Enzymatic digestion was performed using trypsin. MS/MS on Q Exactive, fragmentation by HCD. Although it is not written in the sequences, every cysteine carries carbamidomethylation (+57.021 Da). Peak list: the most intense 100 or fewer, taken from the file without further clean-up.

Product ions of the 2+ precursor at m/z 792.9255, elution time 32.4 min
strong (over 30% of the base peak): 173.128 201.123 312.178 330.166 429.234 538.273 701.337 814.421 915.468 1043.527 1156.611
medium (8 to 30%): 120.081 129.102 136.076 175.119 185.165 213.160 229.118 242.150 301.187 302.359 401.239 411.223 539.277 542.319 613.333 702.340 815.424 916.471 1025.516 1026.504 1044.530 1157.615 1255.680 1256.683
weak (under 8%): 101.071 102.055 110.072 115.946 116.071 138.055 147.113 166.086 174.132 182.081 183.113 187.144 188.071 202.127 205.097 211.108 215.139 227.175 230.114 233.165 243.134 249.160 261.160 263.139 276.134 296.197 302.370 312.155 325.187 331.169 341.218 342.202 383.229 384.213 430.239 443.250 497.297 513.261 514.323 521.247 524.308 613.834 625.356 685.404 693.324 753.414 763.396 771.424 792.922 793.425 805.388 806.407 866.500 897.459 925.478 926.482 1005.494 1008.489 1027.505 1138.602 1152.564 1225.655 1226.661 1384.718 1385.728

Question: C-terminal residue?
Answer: R, arginine.

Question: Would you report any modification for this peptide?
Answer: No modifications to list.

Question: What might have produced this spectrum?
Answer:
* SLEVIQTLYPEHR | confident

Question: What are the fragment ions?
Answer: 175.119 -> y1, 312.178 -> y2, 538.273 -> y4, 701.337 -> y5, 814.421 -> y6, 915.468 -> y7, 1043.527 -> y8, 1156.611 -> y9, 1255.680 -> y10, 1384.718 -> y11, 201.123 -> b2, 330.166 -> b3, 429.234 -> b4, 542.319 -> b5, 771.424 -> b7, 521.247 -> y4-NH3, 897.459 -> y7-H2O, 1025.516 -> y8-H2O, 1026.504 -> y8-NH3, 513.261 -> y8-H2O++, 1138.602 -> y9-H2O, 183.113 -> b2-H2O, 312.155 -> b3-H2O, 411.223 -> b4-H2O, 524.308 -> b5-H2O, 753.414 -> b7-H2O, 866.500 -> b8-H2O, 173.128 -> a2, 401.239 -> a4, 514.323 -> a5, 792.922 -> prec++, 185.165 -> internal VI-CO, 187.144 -> internal TL-CO, 211.108 -> internal EV-H2O, 213.160 -> internal VI, 215.139 -> internal TL, 229.118 -> internal EV, 230.114 -> internal QT, 242.150 -> internal IQ, 243.134 -> internal LE, 341.218 -> internal VIQ, 342.202 -> internal LEV, 101.071 -> imm(Q), 102.055 -> imm(E), 110.072 -> imm(H), 136.076 -> imm(Y), 174.132 -> a2 13C, 202.127 -> b2 13C, 331.169 -> b3 13C, 430.239 -> b4 13C, 539.277 -> y4 13C, 702.340 -> y5 13C, 793.425 -> prec++ 13C, 815.424 -> y6 13C, 916.471 -> y7 13C, 1027.505 -> y8-NH3 13C, 1044.530 -> y8 13C, 1157.615 -> y9 13C, 1256.683 -> y10 13C, 1385.728 -> y11 13C

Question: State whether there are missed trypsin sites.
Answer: Count: 0.

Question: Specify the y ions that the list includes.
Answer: y1, y2, y4, y5, y6, y7, y8, y9, y10 and y11.